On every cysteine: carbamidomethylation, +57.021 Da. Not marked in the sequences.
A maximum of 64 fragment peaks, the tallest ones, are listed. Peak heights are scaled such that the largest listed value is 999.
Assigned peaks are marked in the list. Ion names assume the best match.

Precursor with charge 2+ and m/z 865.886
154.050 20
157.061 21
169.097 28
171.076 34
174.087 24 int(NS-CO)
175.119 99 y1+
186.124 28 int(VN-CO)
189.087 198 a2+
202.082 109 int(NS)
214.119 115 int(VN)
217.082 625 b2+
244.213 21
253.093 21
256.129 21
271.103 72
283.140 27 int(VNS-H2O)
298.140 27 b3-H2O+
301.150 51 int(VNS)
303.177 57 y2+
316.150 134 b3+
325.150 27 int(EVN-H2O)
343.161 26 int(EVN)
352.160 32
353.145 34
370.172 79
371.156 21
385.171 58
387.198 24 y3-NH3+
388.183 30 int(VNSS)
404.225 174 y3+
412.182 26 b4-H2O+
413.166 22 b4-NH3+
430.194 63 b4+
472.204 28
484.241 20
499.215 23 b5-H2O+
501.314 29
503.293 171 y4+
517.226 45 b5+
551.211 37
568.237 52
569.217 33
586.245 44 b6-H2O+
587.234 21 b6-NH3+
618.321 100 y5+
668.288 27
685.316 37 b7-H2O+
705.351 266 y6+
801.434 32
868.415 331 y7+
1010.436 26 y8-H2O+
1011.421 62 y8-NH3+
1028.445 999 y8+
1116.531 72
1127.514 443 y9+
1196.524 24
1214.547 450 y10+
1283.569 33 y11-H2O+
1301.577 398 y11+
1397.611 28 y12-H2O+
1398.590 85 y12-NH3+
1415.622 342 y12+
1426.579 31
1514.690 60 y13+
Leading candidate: SEVNSSVCYSDVTQR [confident]
Chemical formula: C69H111N21O29S; Protein: Chaperonin-containing TCP-1, zeta subunit, putative (EHI_125800, C4LVW6); Position in protein: 242-256; Protein's organism: Entamoeba histolytica; Observed mass: 1729.757 Da; Stretches of unproven order: S1-E2

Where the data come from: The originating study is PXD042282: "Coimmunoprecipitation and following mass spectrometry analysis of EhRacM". Taxonomy: Entamoeba histolytica HM-1:IMSS. The sample: strain: HM-1:IMSS; material: trophozoites; genotype: empty vector (pEhEx-HA mock); treatment: DSP crosslinking; medium: BIS medium; extract: anti-HA co-immunoprecipitation eluate. Digest: trypsin. Analysis was carried out on Orbitrap Fusion Lumos.